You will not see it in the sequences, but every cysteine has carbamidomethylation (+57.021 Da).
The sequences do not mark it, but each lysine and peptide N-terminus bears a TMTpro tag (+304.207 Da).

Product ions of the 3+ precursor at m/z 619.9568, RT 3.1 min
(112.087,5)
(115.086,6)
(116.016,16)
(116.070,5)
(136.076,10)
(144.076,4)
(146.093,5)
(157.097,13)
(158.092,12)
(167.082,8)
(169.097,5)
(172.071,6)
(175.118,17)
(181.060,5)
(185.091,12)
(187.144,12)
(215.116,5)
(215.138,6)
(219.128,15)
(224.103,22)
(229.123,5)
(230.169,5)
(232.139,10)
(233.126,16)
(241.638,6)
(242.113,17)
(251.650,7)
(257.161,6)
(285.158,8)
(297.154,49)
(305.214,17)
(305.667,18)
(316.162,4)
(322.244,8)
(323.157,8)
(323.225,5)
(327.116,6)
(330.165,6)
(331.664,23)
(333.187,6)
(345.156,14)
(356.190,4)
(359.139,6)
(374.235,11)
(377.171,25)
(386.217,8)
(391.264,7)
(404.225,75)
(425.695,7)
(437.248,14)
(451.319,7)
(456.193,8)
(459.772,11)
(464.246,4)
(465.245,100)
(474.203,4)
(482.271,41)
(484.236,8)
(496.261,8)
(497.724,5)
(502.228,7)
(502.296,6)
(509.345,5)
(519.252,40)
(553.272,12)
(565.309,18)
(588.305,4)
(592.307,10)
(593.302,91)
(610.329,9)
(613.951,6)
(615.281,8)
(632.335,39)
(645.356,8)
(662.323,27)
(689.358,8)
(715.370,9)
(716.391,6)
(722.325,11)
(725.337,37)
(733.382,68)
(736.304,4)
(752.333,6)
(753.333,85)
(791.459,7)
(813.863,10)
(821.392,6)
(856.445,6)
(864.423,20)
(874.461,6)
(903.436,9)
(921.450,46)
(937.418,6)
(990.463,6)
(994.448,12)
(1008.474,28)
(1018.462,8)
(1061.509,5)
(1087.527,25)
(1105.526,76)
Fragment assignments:
  175.118 y1
  232.139 y2
  333.187 y3
  404.225 y4
  519.252 y5
  632.335 y6
  733.382 y7
  864.423 y8
  921.450 y9
  1008.474 y10
  1105.526 y11
  553.272 y11²⁺
  465.245 b1
  593.302 b2
  753.333 b3
  937.418 b5
  994.448 b6
  158.092 y1-NH3
  215.116 y2-NH3
  316.162 y3-NH3
  386.217 y4-H2O
  502.228 y5-NH3
  715.370 y7-H2O
  903.436 y9-H2O
  990.463 y10-H2O
  1087.527 y11-H2O
  736.304 b3-NH3
  437.248 a1
  565.309 a2
  725.337 a3
  613.951 parent-H2O³⁺
  157.097 int(PS-CO)
  167.082 int(PS-H2O)
  185.091 int(PS)
  187.144 int(TL-CO)
  215.138 int(TL)
  224.103 int(PSG-H2O)
  242.113 int(PSG)
  330.165 int(TLD)
  474.203 int(PSGMT)
  112.087 imm R-NH3
  305.214 tag ion
Best match: CQCPSGMTLDATGR [0.99]
Mods: only the fixed ones | Calculated monoisotopic mass: 1856.8504 Da | Precursor neutral mass: 1856.849 Da | Order not fixed by the main ion series: none

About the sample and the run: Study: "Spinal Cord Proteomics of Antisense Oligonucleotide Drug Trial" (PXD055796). The sample was sourced from Homo sapiens. Sample conditions: run type: fraction series; material: spinal cord tissue; extract: high-pH reversed-phase peptide fraction; fraction: 62. Digest: trypsin. Setup: Orbitrap Astral, HCD.